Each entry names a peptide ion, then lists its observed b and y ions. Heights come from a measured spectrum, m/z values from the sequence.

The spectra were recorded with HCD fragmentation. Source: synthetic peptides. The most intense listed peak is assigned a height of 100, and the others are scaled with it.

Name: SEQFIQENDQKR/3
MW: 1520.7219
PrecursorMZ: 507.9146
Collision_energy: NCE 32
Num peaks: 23
175.12 100 y1
216.14 6 y3++
217.08 92 b2
273.65 2 y4++
303.21 14 y2
330.67 13 y5++
345.14 28 b3
395.20 21 y6++
431.27 47 y3
459.23 82 y7++
492.21 14 b4
515.77 94 y8++
546.30 31 y4
589.30 99 y9++
605.29 2 b5
653.33 34 y10++
660.34 56 y5
717.85 4 y11++
733.35 2 b6
789.38 94 y6
917.44 99 y7
1030.53 37 y8
1177.60 4 y9

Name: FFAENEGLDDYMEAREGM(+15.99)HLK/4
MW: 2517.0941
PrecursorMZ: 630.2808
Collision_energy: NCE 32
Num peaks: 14
147.11 28 y1
260.20 11 y2
295.14 21 b2
366.18 16 b3
397.26 5 y3
479.25 14 y8++
495.22 9 b4
543.77 22 y9++
609.29 63 y10++
690.82 36 y11++
748.34 39 y12++
805.85 100 y13++
862.39 21 y14++
890.90 25 y15++

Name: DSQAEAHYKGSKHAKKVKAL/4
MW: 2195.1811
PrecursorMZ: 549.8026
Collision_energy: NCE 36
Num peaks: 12
132.10 4 y1
203.07 13 b2
203.14 7 y2
331.23 4 y3
447.80 14 y8++
486.64 5 y13+++
556.00 22 y15+++
599.02 20 y16+++
622.70 100 y17+++
647.92 7 y12++
665.38 16 y18+++
729.45 11 y13++

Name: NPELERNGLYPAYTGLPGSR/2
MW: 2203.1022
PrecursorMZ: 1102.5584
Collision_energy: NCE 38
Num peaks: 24
175.12 68 y1
212.10 36 b2
341.15 41 b3
416.23 83 y4
454.23 12 b4
529.31 7 y5
583.27 4 b5
586.33 28 y6
687.38 20 y7
739.37 14 b6
811.43 40 y15++
850.44 7 y8
853.42 4 b7
875.95 4 y16++
910.44 4 b8
921.48 4 y9
932.49 29 y17++
1018.53 100 y10
1023.52 21 b9
1181.59 35 y11
1186.59 36 b10
1294.68 10 y12
1351.70 19 y13
1465.74 24 y14